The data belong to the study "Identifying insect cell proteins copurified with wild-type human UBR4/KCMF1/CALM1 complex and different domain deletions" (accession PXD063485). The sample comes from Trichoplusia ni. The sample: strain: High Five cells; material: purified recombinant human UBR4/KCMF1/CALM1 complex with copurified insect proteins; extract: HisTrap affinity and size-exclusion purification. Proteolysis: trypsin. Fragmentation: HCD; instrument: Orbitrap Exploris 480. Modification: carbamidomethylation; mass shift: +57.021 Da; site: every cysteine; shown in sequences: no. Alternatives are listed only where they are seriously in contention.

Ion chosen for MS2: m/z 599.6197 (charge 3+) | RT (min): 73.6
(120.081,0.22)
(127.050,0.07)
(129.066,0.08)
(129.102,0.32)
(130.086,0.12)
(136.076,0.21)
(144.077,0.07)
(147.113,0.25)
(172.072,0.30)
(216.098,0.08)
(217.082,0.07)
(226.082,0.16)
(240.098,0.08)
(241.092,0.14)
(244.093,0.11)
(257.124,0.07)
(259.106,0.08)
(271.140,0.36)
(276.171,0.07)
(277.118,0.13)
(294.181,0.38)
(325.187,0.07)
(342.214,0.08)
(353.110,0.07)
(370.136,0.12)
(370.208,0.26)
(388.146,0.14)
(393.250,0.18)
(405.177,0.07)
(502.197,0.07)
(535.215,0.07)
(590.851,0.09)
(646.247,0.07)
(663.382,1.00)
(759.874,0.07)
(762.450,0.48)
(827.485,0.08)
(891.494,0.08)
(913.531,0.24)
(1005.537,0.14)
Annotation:
  147.113 y1 +K
  294.181 y2 +F
  393.250 y3 +V
  663.382 y6 +GNV
  762.450 y7 +V
  891.494 y8 +E
  1005.537 y9 +N
  172.072 b2 +NG
  259.106 b3 +S
  388.146 b4 +E
  535.215 b5 +F
  129.102 y1-H2O
  130.086 y1-NH3
  276.171 y2-H2O
  241.092 b3-H2O
  370.136 b4-H2O
  646.247 b6-H2O
  144.077 a2
  216.098 internal NE-CO
  217.082 internal SE
  226.082 internal NE-H2O
  244.093 internal NE
  271.140 internal VGN
  277.118 internal EF
  370.208 internal VGNV
  405.177 internal FEQ
  120.081 imm(F)
First choice: NGSEFEQNEVGNVVFK (near certain, 99%)
PTMs: none
Formula: C78H117N21O28
Precursor mass error: -0.2 ppm
Share of listed intensity explained: 81%
Cleavages seen: 11 of 15
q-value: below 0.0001
Source protein: Kinesin-like protein KIF20B isoform X1 (LOC113499871, A0A7E5W7P1)
Measured neutral mass: 1795.837 Da
Residues the ladder does not order: N1-G2, E6-Q7, G11-V13